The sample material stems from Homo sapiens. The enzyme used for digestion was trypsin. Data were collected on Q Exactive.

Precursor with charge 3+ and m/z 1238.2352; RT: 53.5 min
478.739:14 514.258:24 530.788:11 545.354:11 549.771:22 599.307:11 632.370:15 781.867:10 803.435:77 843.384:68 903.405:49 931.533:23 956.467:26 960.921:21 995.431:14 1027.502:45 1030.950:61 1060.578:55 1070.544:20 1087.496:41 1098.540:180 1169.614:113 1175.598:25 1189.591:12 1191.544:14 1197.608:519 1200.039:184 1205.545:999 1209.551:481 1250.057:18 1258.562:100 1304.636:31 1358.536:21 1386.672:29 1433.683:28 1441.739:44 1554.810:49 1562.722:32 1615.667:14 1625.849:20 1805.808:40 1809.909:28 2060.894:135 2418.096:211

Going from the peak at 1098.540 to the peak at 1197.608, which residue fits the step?
A residue mass of 99.068, that of valine (V), matches the observed gap of 99.068.

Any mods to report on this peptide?
Yes. What should be reported: phosphorylation on S16.

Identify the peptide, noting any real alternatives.
IRAEEEDLAAVPFLAS(+79.97)DNEEEEDEKGNSGSLIR 0.99

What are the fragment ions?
{"b8 2+": 478.739, "b9 2+": 514.258, "y10 2+": 530.788, "b10 2+": 549.771, "b5": 599.307, "y6": 632.370, "y14 2+": 781.867, "y8": 803.435, "b7": 843.384, "y16 2+": 903.405, "y9": 931.533, "b8": 956.467, "y17 2+": 960.921, "y18-H3PO4 2+": 995.431, "b9": 1027.502, "y19-H3PO4 2+": 1030.950, "y10": 1060.578, "a10": 1070.544, "y20-H3PO4 2+": 1087.496, "b10": 1098.540, "a11": 1169.614, "y11": 1175.598, "b11": 1197.608, "y22-H3PO4 2+": 1209.551, "y12": 1304.636, "y26-H3PO4 2+": 1386.672, "y13": 1433.683, "b13": 1441.739, "b14": 1554.810, "y14": 1562.722, "b15": 1625.849, "y16": 1805.808, "b17-H3PO4": 1809.909, "y19-H3PO4": 2060.894, "y22-H3PO4": 2418.096}

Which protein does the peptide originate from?
E3 ubiquitin-protein ligase HERC2 (HERC2, O95714), residues 2913 to 2945.

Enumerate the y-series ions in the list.
y6, y8, y9, y10, y11, y12, y13, y14, y16 and y17.